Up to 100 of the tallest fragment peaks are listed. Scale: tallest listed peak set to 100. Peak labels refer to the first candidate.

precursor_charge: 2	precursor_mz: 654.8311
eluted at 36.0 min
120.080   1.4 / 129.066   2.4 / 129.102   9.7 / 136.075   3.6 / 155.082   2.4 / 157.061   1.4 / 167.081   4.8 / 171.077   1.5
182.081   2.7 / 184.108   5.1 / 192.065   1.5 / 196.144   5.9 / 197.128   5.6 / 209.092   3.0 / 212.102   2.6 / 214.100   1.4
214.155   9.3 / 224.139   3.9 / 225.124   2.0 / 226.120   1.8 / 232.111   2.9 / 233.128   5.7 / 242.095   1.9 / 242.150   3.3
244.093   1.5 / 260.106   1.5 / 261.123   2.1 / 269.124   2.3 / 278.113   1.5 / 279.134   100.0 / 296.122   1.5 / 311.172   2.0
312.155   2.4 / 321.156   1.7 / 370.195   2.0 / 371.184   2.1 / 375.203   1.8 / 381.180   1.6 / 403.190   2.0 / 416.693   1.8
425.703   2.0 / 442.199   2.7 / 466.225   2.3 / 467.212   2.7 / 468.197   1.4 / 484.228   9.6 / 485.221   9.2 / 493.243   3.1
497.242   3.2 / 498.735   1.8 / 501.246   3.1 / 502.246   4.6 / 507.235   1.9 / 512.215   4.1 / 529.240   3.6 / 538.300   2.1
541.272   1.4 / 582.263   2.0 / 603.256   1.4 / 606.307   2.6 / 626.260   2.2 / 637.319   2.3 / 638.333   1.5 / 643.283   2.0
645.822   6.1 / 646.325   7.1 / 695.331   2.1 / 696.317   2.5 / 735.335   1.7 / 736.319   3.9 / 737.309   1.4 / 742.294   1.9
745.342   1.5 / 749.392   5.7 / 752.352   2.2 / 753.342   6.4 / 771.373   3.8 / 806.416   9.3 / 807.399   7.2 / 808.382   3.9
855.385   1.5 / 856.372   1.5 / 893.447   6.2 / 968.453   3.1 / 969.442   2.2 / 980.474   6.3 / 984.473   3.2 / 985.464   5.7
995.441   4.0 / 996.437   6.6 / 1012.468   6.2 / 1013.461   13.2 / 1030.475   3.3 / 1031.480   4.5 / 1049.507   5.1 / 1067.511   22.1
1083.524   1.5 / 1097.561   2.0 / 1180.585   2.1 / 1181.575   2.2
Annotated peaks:
m/z 182.08: y1 +Y
m/z 538.30: y4 +SRL
m/z 749.39: y6 +PN
m/z 375.20: y6++
m/z 806.42: y7 +G
m/z 893.45: y8 +S
m/z 980.47: y9 +S
m/z 1067.51: y10 +S
m/z 1180.59: y11 +L
m/z 242.15: b2 +QL
m/z 771.37: b8
m/z 1049.51: y10-H2O
m/z 224.14: b2-H2O
m/z 225.12: b2-NH3
m/z 311.17: b3-H2O
m/z 312.16: b3-NH3
m/z 753.34: b8-H2O
m/z 214.16: a2
m/z 645.82: parent-H2O++
m/z 646.33: parent-NH3++
m/z 269.12: int. GPN
m/z 136.08: immonium Y
What it could be: {"QLSSSGPNSRLY": "near certain, 99%"}
Modifications: none
Matched intensity: 25%
Cleavages seen: 8 of 11
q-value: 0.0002
Source protein: Extended synaptotagmin-1 (ESYT1, Q9BSJ8)
Residues: 577-588
Protein's organism: Homo sapiens
Precursor neutral mass: 1307.648 Da

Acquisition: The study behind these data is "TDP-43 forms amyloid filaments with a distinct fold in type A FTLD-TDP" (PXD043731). Biological source: Homo sapiens. Proteolysis: chymotrypsin. Mass spectrometer: Orbitrap Eclipse. Fragmentation method: HCD.